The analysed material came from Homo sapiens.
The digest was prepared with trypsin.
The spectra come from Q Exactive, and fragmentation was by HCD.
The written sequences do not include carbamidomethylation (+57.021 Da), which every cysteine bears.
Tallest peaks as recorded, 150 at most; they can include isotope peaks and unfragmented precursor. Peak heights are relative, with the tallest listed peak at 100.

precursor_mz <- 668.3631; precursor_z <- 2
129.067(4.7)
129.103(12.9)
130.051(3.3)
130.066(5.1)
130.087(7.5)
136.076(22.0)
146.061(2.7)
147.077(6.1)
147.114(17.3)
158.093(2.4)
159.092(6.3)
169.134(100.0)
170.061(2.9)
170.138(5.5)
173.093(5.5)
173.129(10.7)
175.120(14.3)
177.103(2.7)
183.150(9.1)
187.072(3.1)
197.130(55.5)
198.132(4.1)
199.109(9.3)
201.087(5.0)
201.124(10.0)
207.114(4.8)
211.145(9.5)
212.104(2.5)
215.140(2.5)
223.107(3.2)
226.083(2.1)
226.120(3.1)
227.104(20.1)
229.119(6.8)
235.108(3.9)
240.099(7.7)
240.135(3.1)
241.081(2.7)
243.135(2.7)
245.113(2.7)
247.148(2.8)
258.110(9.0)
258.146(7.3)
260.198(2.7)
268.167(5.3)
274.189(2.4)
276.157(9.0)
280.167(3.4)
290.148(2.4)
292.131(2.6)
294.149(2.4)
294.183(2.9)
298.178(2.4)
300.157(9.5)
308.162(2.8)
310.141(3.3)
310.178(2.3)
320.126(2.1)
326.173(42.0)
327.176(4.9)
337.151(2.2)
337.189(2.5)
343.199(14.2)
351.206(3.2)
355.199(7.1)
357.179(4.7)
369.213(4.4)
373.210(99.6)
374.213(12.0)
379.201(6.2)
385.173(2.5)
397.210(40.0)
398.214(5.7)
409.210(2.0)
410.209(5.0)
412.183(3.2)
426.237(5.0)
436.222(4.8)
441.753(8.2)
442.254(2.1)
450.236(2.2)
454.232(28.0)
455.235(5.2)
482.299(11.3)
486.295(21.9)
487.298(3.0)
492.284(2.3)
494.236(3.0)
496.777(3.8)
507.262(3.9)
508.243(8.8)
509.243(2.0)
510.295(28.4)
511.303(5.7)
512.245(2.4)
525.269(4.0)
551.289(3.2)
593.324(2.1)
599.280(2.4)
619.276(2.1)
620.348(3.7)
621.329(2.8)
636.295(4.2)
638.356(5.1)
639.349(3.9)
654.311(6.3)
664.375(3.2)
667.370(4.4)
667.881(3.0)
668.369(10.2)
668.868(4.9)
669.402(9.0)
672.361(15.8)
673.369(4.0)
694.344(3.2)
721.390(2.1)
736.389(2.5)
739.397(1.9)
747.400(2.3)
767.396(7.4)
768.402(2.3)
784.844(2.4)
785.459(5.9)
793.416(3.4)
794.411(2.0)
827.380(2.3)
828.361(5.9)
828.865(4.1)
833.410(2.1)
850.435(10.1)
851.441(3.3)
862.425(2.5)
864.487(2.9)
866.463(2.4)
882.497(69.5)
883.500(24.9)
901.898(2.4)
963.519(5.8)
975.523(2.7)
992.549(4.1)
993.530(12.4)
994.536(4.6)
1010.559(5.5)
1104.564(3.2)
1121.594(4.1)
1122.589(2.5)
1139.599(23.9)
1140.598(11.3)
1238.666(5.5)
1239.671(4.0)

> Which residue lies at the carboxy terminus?
Lysine [K].

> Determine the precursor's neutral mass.
The m/z less the proton mass (1.00728), all multiplied by 2, is 1334.712 Da.

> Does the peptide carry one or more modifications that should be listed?
No reportable modification.

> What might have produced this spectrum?
PVEQPLGEIPEK
P(correct): 99%

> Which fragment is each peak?
ion	m/z
a2	169.134
y3	373.210
y8	882.497
b2	197.130
b3	326.173
int PLGE	397.210
int PLGEI	510.295
b4	454.232
y8 isotope	883.500
y10	1139.599
y4	486.295
int PE	227.104
y1	147.114
y6	672.361
y1-H2O	129.103
y9-NH3	993.530
y3 isotope	374.213
y10 isotope	1140.598
precursor++	668.369
b8	850.435
int VE-CO	201.124
int PL	211.145
int LGE	300.157
int PE-CO	199.109
int PL-CO	183.150
int EQ	258.110
y2	276.157
y8++	441.753
int EQ-H2O	240.099
y1-NH3	130.087
y2-H2O	258.146
y3-H2O	355.199
int VE	229.119
b9	963.519
int PLGE isotope	398.214
int PLGEI isotope	511.303
y11	1238.666
a2 isotope	170.138
y9	1010.559
int PLG	268.167
b4 isotope	455.235
a4	426.237
precursor++ isotope	668.868
b3 isotope	327.176
b4-H2O	436.222
int VEQ	357.179
y9-NH3 isotope	994.536
y10-H2O	1121.594
b2 isotope	198.132
y9-H2O	992.549
y11 isotope	1239.671
y6 isotope	673.369
y9-H2O++	496.777
b8 isotope	851.441
b6	664.375
b5	551.289
int QP	226.120
int GE	187.072
y4 isotope	487.298
y8-H2O	864.487
b3-H2O	308.162
int EI	243.135
y10-H2O isotope	1122.589
int EI-CO	215.140
a3	298.178
y8++ isotope	442.254
b7	721.390
b8-NH3	833.410